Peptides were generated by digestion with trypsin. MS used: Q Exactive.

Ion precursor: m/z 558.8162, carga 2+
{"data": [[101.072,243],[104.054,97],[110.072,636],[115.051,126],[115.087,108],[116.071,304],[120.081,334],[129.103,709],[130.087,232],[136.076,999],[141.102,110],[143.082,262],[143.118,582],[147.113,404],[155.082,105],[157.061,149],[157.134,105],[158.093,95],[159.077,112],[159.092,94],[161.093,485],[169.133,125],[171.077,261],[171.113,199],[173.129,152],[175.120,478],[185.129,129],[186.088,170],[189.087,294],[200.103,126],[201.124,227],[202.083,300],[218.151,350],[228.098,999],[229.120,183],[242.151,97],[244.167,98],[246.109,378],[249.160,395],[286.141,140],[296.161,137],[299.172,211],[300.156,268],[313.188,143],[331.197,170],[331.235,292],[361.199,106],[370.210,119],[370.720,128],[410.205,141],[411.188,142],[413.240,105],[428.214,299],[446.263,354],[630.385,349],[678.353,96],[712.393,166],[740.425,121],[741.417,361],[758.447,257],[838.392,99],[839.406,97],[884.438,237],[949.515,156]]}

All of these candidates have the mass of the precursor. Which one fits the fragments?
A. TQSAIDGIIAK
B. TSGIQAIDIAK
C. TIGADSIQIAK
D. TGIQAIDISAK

Answer: B (TSGIQAIDIAK). Ion matches (b and y): 3 for A, 8 for B, 3 for C and 3 for D.

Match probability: 99%
Assigned peaks: 228.098 = b3-H2O, 129.103 = y1-H2O, 161.093 = a2, 147.113 = y1, 246.109 = b3, 741.417 = y7-NH3, 446.263 = y4, 218.151 = y2, 630.385 = y6, 428.214 = internal-QAID, 189.087 = b2, 331.235 = y3, 300.156 = internal-AID, 171.077 = b2-H2O, 758.447 = y7, 101.072 = Imm-Q, 130.087 = y1-NH3, 201.124 = y2-NH3, 299.172 = internal-GIQ, 313.188 = internal-IQA, 370.720 = y7-H2O^2+, 370.210 = internal-GIQA, 413.240 = internal-AIDI